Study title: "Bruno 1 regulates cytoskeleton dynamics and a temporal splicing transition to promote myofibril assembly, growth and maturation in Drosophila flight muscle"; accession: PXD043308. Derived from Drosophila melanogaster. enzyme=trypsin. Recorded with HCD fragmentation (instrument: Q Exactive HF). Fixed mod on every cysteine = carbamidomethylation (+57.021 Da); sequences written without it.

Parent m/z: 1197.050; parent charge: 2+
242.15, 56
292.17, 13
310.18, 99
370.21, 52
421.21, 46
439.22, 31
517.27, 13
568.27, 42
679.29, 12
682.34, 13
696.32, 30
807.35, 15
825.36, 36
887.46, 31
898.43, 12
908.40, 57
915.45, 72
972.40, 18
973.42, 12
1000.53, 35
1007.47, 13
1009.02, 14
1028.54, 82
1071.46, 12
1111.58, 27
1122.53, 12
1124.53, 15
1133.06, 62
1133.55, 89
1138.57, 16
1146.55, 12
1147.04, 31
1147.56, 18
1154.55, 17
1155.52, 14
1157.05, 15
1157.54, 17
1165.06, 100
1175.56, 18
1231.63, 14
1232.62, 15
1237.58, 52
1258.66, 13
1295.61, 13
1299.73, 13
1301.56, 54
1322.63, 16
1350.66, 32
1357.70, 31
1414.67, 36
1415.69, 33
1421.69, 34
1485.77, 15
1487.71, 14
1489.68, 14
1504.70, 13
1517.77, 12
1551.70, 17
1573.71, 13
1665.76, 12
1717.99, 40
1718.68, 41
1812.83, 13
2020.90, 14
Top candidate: LQQFFNHIM(+15.99)FVM(+15.99)EQEEYK
Match probability: 0.99
Runners-up: none close
Molecular formula: C109H157N25O32S2 | Monoisotopic mass: 2392.0868 Da | Explained intensity: 49% | Bond coverage: 13 of 17 | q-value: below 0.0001 | Observed mass: 2392.085 Da | Order taken from the database: L1-Q2, F5-H7, Y17-K18
Peak assignments: y2 = 310.18, b8 = 1028.54, b7 = 915.45, y7-CH4SO = 908.40, b2 = 242.15, b3 = 370.21, y3-H2O = 421.21, y4 = 568.27, y6 = 825.36, b11 = 1421.69, a7 = 887.46, y3 = 439.22, b11-CH4SO = 1357.70, y5 = 696.32, b9 = 1175.56, y7 = 972.40, b9-H2O = 1157.54, b12-NH3 = 1551.70, b10 = 1322.63, y6-H2O = 807.35, y8-CH4SO = 1007.47, b4 = 517.27, y14-CH4SO = 1812.83, y2-H2O = 292.17, y13-CH4SO = 1665.76, b7-NH3 = 898.43, y5-NH3 = 679.29, y8 = 1071.46